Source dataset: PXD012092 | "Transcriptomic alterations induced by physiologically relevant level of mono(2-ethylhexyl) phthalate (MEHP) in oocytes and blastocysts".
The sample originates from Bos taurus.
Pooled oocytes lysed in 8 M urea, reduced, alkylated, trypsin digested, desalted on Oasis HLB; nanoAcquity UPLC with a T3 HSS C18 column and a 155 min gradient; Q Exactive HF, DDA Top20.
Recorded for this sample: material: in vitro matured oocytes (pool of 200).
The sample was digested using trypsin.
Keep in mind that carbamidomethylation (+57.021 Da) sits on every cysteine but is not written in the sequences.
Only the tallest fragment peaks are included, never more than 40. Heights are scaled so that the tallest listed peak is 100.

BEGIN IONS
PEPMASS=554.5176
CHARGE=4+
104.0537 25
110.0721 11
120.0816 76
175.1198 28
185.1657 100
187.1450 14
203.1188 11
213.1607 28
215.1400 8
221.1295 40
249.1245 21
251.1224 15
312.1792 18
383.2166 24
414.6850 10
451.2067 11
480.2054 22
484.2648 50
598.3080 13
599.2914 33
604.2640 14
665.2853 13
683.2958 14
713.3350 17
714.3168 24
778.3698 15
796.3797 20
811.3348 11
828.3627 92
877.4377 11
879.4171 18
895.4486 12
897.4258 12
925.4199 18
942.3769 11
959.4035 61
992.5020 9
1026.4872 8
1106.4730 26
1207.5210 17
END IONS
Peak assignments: a2 185.1657, y7 828.3627, imm F 120.0816, y8 959.4035, y4 484.2648, int(TF-CO) 221.1295, y5 599.2914, y1 175.1198, b2 213.1607, y9 1106.4730, imm M 104.0537, y3 383.2166, y6 714.3168, y8^2 480.2054, int(TF) 249.1245, y2 312.1792, y10 1207.5210, int(TI-CO) 187.1450, y10^2 604.2640, b8 895.4486, b8-H2O 877.4377, imm H 110.0721, y7-NH3 811.3348, int(GQHQ) 451.2067, y8-NH3 942.3769, y7^2 414.6850, int(TI) 215.1400
Candidate peptides:
  VLGQHQMTITFMNDN(+0.98)TAHR [0.90]
  VLGQHQMTITFMN(+0.98)DNTAHR [0.10]
The site of the modification is ambiguous.
Mods: deamidation on N15
Elemental formula: C93H147N29O30S2
Bonds covered: 12 of 18
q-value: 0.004
Protein match: Zona pellucida sperm-binding protein 2 (ZP2, Q9BH10)
Location: 106-124
Protein's organism: Bos taurus
Observed mass: 2214.041 Da
Order taken from the database: V1-L2, G3-T8